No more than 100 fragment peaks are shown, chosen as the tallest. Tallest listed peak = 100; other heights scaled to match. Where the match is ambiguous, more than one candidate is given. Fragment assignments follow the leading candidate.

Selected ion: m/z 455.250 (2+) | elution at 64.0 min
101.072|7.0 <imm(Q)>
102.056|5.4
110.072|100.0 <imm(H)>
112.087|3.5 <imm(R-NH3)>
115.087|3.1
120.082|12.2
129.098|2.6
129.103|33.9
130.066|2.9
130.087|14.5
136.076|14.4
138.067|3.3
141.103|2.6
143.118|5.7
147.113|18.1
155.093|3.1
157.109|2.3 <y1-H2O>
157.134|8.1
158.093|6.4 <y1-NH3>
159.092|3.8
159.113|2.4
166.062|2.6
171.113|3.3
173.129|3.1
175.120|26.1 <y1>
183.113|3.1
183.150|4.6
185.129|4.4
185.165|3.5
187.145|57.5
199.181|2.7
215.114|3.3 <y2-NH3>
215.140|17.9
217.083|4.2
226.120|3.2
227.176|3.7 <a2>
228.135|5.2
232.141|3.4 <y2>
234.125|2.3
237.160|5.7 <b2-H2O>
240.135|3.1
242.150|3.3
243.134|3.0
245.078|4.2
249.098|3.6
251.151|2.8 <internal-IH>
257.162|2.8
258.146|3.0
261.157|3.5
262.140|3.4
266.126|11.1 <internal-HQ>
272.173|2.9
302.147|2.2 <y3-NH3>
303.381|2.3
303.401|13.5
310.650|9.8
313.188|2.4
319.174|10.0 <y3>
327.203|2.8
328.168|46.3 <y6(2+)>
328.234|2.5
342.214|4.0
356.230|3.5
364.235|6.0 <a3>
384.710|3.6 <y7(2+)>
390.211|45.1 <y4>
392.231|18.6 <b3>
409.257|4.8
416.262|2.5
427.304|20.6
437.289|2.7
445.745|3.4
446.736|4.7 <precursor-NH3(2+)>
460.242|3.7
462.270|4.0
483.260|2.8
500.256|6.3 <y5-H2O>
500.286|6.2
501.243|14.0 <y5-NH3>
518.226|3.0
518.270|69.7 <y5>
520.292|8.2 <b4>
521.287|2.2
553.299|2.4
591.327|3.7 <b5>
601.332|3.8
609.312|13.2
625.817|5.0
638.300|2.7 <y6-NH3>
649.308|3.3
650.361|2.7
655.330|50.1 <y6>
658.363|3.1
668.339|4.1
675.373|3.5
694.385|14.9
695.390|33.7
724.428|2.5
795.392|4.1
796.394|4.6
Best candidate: [+27.9949]-LIHQASGR [very likely]
Elemental formula: C38H64N14O12; Calculated monoisotopic mass: 908.4828 Da; Cleavages seen: 7 of 7; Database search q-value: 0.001; Precursor neutral mass: 908.485 Da

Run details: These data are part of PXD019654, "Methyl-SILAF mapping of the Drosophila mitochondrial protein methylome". This one is from Drosophila melanogaster. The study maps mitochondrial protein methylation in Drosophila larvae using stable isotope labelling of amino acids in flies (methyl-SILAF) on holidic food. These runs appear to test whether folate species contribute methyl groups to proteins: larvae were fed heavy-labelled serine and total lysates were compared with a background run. Digested with trypsin. Fragmented by HCD.